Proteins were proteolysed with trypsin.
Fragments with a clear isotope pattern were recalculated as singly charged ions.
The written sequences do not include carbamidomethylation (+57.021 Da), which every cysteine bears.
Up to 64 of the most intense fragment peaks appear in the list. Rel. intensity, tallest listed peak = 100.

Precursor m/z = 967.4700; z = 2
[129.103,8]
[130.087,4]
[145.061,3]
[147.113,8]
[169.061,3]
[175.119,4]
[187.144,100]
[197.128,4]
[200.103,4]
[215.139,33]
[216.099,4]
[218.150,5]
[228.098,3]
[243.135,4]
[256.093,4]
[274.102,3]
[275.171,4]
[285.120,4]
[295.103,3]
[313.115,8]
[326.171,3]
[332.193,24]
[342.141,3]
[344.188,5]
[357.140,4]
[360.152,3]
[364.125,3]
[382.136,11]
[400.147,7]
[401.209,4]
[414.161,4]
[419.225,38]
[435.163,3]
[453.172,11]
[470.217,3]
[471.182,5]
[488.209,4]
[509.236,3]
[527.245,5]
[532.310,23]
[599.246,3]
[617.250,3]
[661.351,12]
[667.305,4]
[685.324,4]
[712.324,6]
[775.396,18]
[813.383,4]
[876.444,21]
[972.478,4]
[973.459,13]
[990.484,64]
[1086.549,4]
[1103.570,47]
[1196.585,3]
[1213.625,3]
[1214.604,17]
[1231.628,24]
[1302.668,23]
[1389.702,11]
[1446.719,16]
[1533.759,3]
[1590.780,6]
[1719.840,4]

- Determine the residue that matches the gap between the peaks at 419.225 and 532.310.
  Gap: 113.085 | Match: leucine or isoleucine (L/I) | Residue mass: 113.084

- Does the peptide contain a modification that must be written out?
  No modifications to list.

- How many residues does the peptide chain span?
  It has 20 residues.

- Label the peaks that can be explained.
  - 147.113: y1 +K
- 218.150: y2 +A
- 275.171: y3 +G
- 332.193: y4 +G
- 419.225: y5 +S
- 532.310: y6 +L
- 661.351: y7 +E
- 775.396: y8 +N
- 876.444: y9 +T
- 990.484: y10 +N
- 1103.570: y11 +I
- 1231.628: y12 +Q
- 1302.668: y13 +A
- 1389.702: y14 +S
- 1446.719: y15 +G
- 1533.759: y16 +S
- 1590.780: y17 +G
- 215.139: b2 +TI
- 401.209: b4 +EG
- 129.103: y1-H2O
- 130.087: y1-NH3
- 972.478: y10-H2O
- 973.459: y10-NH3
- 1086.549: y11-NH3
- 1213.625: y12-H2O
- 1214.604: y12-NH3
- 197.128: b2-H2O
- 326.171: b3-H2O
- 527.245: b6-H2O
- 685.324: b8-H2O
- 813.383: b9-H2O
- 187.144: a2
- 145.061: internal GS
- 200.103: internal AQ
- 216.099: internal NT
- 243.135: internal IE
- 256.093: internal EGS-H2O
- 274.102: internal EGS

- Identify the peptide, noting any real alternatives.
  TIEGSGSAQINTNELSGGAK
Certainty: 90%

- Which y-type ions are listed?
  y1, y2, y3, y4, y5, y6, y7, y8, y9, y10, y11, y12, y13, y14, y15, y16 and y17.

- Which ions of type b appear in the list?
  b2 and b4.

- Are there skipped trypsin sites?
  No.

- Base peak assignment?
  It is a2 at m/z 187.144: the first 2 residues (TI), charge 1+, minus CO.